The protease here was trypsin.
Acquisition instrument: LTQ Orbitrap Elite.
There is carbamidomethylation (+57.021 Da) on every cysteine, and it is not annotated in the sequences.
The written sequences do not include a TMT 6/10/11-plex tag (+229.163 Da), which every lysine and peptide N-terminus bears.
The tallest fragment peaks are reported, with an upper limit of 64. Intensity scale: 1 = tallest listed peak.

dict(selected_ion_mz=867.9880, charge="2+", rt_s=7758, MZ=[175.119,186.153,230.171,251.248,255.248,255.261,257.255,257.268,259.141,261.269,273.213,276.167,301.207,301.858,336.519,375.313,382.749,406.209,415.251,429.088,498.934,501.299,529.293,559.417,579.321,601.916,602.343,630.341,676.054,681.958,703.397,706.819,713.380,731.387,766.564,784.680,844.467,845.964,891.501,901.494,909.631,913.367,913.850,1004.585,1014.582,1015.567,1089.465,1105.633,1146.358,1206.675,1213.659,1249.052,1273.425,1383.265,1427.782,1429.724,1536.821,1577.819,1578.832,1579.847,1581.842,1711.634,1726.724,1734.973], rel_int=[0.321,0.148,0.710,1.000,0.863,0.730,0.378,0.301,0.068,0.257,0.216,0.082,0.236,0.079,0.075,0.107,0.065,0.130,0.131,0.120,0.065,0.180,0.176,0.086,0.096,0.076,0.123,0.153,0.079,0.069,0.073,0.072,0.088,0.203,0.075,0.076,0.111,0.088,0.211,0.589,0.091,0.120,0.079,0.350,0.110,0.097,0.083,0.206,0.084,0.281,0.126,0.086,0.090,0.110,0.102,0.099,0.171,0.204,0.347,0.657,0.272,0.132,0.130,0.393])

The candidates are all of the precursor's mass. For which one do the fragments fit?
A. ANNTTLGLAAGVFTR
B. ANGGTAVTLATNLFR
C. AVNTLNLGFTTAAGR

It's A: ANNTTLGLAAGVFTR. Match counts for b and y ions: 16 for A, 9 for B and 2 for C.

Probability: 99%
Annotated peaks:
- 175.12: y1
- 230.17: tag ion
- 259.14: y2-NH3
- 273.21: a1
- 276.17: y2
- 301.21: b1
- 406.21: y3-NH3
- 415.25: b2
- 501.30: a3
- 529.29: b3
- 579.32: y5
- 602.34: a4
- 630.34: b4
- 703.40: a5
- 713.38: b5-H2O
- 731.39: b5
- 844.47: b6
- 891.50: y9
- 901.49: b7
- 1004.59: y10
- 1014.58: b8
- 1105.63: y11
- 1206.68: y12
- 1213.66: b11
- 1734.97: precursor